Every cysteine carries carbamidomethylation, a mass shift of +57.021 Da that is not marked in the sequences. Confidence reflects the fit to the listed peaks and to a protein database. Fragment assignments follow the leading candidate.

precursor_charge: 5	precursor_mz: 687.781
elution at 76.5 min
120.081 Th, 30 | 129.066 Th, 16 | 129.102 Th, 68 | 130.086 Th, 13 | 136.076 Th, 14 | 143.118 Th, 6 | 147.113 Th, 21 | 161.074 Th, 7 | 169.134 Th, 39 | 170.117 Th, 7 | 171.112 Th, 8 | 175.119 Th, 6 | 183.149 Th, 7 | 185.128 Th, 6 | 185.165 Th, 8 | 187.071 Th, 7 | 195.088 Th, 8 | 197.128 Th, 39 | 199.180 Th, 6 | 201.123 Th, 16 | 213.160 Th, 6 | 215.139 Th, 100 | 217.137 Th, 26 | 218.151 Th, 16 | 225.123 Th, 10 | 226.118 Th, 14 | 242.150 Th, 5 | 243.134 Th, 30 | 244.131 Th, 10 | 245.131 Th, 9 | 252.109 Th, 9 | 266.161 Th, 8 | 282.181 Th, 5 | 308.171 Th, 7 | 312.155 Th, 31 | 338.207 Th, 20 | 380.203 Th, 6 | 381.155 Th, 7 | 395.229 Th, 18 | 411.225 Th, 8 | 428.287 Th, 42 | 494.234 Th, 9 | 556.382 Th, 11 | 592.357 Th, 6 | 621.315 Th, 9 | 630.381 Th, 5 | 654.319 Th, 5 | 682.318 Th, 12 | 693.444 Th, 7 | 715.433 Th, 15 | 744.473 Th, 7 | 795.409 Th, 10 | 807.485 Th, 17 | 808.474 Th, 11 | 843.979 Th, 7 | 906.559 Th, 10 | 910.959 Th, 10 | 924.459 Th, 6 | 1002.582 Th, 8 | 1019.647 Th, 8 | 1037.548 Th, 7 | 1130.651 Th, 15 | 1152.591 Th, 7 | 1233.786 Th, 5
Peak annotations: 129.102 (y1-H2O), 130.086 (y1-NH3), 147.113 (y1), 201.123 (y2-NH3), 215.139 (a2), 218.151 (y2), 225.123 (b2-H2O), 242.150 (int LAG), 243.134 (b2), 282.181 (int PIA), 308.171 (int GHI), 312.155 (int PVD), 338.207 (b3-H2O), 380.203 (int NHK), 381.155 (int GEGH), 395.229 (b4-H2O), 411.225 (int PVDV), 428.287 (y4), 556.382 (y5), 693.444 (y6), 715.433 (y13^2), 807.485 (y7), 808.474 (y15^2), 843.979 (y16^2), 906.559 (y8), 1019.647 (y9)
Top candidate: EILGMGEGHIIELDKLAGEPVDVLVNHKPIAK
Match confidence: probable, 90%
Alternative assignments: nothing close
Molecular formula: C154H256N40O46S
Intensity explained: 55%
Cleavages seen: 12 of 31
Protein's organism: Treponema denticola

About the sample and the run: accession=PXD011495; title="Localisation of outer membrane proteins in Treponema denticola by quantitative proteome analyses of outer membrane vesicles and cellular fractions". The sample originates from Treponema denticola ATCC 35405. Conditions of this sample: strain: ATCC 35405. Digestion enzyme: trypsin. Mass spectrometer used: Q Exactive.